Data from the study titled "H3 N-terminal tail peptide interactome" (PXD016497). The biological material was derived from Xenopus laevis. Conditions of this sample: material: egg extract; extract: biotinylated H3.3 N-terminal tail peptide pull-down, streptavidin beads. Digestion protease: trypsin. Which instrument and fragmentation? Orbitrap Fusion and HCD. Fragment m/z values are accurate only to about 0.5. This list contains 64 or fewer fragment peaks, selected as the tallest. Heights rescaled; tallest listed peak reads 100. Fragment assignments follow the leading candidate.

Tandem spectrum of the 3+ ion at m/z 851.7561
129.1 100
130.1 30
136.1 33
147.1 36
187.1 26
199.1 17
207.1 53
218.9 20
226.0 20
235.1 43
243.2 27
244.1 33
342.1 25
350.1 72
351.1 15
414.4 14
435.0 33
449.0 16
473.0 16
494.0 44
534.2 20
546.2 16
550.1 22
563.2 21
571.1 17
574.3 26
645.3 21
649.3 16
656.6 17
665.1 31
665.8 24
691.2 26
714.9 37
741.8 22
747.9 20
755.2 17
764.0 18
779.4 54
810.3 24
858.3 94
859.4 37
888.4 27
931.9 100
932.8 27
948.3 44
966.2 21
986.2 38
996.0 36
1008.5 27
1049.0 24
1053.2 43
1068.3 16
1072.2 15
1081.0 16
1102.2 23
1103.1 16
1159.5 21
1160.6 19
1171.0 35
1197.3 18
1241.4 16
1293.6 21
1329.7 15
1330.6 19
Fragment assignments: 129.1 [y1-H2O], 147.1 [y1], 187.1 [y3^2+], 207.1 [a2], 235.1 [b2], 243.2 [y2-NH3], 350.1 [b3], 351.1 [b3 iso1], 449.0 [b4], 494.0 [y11^2+], 546.2 [b5-NH3], 550.1 [y12^2+], 563.2 [b5], 574.3 [y6], 645.3 [y7], 665.1 [y14^2+], 691.2 [b6], 714.9 [y15^2+], 779.4 [y16^2+], 858.3 [y10], 859.4 [y10 iso1], 931.9 [y19^2+], 986.2 [y11], 996.0 [y20^2+], 1053.2 [y21^2+], 1329.7 [y14]
Possible peptides:
1. SFDVNKPGC[Trioxidation]EVDDLKGGVAGGSILK, 65%